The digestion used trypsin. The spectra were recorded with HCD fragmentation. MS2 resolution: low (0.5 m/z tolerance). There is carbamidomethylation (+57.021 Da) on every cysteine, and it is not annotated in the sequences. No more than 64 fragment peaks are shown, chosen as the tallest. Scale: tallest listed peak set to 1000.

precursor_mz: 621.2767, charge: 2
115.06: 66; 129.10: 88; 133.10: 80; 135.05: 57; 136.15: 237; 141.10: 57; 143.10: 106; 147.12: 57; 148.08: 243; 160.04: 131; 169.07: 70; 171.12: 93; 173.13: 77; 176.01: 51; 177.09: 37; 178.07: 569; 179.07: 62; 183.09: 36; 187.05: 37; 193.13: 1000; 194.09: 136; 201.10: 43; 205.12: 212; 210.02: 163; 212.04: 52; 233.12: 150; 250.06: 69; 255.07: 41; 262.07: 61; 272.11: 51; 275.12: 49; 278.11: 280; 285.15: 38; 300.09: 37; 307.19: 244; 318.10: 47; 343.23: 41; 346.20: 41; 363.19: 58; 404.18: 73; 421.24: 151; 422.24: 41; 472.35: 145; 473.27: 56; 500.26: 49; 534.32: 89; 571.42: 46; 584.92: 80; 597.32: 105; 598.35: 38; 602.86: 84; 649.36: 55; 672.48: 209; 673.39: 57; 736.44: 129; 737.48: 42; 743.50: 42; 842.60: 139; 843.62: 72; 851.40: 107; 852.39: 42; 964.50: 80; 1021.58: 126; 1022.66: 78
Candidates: no confident match
Precursor neutral mass: 1240.539 Da